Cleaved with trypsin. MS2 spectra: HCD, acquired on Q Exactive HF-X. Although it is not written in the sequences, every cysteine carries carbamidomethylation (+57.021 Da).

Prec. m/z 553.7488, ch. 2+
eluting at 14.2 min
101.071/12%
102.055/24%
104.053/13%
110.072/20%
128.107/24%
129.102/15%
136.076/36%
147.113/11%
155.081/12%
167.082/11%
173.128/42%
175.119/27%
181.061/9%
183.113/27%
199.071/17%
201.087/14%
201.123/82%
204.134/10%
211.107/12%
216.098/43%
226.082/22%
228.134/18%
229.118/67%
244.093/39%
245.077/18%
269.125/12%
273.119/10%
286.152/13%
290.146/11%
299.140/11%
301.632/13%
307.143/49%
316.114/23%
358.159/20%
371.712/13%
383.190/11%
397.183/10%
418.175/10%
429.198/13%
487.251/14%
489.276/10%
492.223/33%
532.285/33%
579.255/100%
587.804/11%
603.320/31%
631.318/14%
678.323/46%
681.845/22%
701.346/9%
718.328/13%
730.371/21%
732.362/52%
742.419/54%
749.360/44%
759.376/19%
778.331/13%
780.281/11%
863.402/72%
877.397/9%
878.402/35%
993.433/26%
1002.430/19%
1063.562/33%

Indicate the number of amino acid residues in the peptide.
9 amino acid residues.

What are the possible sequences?
NEMENTNVR - confident, 99%

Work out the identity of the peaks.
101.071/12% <n/a>
102.055/24% <immonium E>
104.053/13% <immonium M>
110.072/20% <n/a>
128.107/24% <n/a>
129.102/15% <n/a>
136.076/36% <n/a>
147.113/11% <n/a>
155.081/12% <n/a>
167.082/11% <n/a>
173.128/42% <n/a>
175.119/27% <y1>
181.061/9% <n/a>
183.113/27% <n/a>
199.071/17% <n/a>
201.087/14% <n/a>
201.123/82% <n/a>
204.134/10% <n/a>
211.107/12% <n/a>
216.098/43% <a2>
226.082/22% <b2-H2O>
228.134/18% <n/a>
229.118/67% <n/a>
244.093/39% <b2>
245.077/18% <n/a>
269.125/12% <n/a>
273.119/10% <n/a>
286.152/13% <n/a>
290.146/11% <n/a>
299.140/11% <n/a>
301.632/13% <n/a>
307.143/49% <n/a>
316.114/23% <n/a>
358.159/20% <n/a>
371.712/13% <n/a>
383.190/11% <n/a>
397.183/10% <n/a>
418.175/10% <n/a>
429.198/13% <n/a>
487.251/14% <n/a>
489.276/10% <y4>
492.223/33% <n/a>
532.285/33% <n/a>
579.255/100% <n/a>
587.804/11% <n/a>
603.320/31% <y5>
631.318/14% <n/a>
678.323/46% <n/a>
681.845/22% <n/a>
701.346/9% <n/a>
718.328/13% <n/a>
730.371/21% <n/a>
732.362/52% <y6>
742.419/54% <n/a>
749.360/44% <n/a>
759.376/19% <n/a>
778.331/13% <n/a>
780.281/11% <n/a>
863.402/72% <y7>
877.397/9% <n/a>
878.402/35% <n/a>
993.433/26% <n/a>
1002.430/19% <n/a>
1063.562/33% <n/a>
Looks chimeric with: LNEAVSGQCK, charge 2, m/z 553.27; its peaks: 147.113 (y1); 228.134 (b2); 307.143 (y2); 492.223 (y4); 579.255 (y5); 678.323 (y6); 749.360 (y7); 878.402 (y8)